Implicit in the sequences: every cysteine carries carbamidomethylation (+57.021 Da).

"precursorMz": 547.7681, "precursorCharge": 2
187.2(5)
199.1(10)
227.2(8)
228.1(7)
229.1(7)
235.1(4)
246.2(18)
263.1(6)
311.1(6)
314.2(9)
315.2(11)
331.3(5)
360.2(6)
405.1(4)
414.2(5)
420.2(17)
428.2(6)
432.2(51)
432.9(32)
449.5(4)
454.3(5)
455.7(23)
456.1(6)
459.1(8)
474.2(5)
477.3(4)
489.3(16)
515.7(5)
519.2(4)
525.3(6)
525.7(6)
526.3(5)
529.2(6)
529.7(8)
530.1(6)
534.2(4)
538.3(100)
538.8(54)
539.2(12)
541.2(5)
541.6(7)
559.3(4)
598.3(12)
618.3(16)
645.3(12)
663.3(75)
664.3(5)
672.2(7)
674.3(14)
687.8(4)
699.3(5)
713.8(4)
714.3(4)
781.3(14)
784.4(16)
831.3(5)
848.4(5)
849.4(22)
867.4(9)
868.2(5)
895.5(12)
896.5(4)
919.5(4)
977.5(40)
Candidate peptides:
- LLSYGEGEQV (high)
PTMs: none
Molecular formula: C48H75N11O18
Calculated monoisotopic mass: 1093.5292 Da
Precursor error: -6.9 ppm
Bond coverage: 7 of 9
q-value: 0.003
Protein: Uncharacterized protein (AB1Y20_022113, A0AB34JIE5)
Taxon: Prymnesium parvum
Observed mass: 1093.522 Da
Residues the ladder does not order: G7-E8
Fragment ions: 199.1 a2+; 227.2 b2+; 246.2 y2+; 314.2 b3+; 414.2 y4-H2O+; 432.2 y4+; 477.3 b4+; 534.2 b5+; 538.3 p-H2O++; 618.3 y6+; 645.3 b6-H2O+; 663.3 b6+; 664.3 b6+ isotope; 781.3 y7+; 831.3 b8-H2O+; 849.4 b8+; 977.5 b9+

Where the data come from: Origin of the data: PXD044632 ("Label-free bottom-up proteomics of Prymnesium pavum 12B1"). The origin of the sample is Prymnesium parvum. The sample: strain: 12B1; material: lyophilized cell pellet; extract: tryptic peptides (urea/SDS lysate). The sample was digested using trypsin. Instrument used: Orbitrap Fusion. Fragmentation used: CID. The fragment scans are low resolution (about ±0.5 m/z).